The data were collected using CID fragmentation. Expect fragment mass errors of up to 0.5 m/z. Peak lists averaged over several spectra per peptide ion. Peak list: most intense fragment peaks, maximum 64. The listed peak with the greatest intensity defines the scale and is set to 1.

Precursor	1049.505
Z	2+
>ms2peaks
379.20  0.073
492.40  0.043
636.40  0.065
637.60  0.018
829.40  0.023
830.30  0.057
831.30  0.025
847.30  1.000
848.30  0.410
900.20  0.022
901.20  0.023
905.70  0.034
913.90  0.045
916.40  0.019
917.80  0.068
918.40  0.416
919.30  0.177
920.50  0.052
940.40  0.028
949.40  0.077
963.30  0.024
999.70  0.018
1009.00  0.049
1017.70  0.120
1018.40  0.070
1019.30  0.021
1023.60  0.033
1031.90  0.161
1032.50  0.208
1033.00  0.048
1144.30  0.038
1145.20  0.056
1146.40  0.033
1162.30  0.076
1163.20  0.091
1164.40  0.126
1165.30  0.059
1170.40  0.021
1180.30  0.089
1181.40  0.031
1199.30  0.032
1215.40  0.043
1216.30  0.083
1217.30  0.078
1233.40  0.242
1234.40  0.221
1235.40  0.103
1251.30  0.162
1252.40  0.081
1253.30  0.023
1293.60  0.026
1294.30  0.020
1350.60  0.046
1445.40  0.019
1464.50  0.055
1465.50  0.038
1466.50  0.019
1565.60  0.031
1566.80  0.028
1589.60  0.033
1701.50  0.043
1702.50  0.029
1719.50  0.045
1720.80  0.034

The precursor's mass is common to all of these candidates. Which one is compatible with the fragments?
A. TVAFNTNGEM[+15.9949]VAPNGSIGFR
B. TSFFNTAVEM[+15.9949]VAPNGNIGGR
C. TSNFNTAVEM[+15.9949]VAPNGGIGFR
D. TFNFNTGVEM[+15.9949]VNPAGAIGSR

Choice A, TVAFNTNGEM[+15.9949]VAPNGSIGFR.

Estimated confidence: near certain, 99%
Peak annotations:
379.20 y3
492.40 y4
636.40 y6
637.60 y6 isotope
829.40 y8-H2O
830.30 y8-NH3
831.30 y8-NH3 isotope
847.30 y8
848.30 y8 isotope
913.90 y17 2+
916.40 b9-H2O
918.40 y9
919.30 y9 isotope
949.40 y18 2+
1017.70 y10
1162.30 b11-H2O
1164.40 y11
1165.30 y11 isotope
1180.30 b11
1181.40 b11 isotope
1233.40 b12-H2O
1251.30 b12
1252.40 b12 isotope
1293.60 y12
1350.60 y13
1464.50 y14
1465.50 y14 isotope
1565.60 y15
1589.60 b16-NH3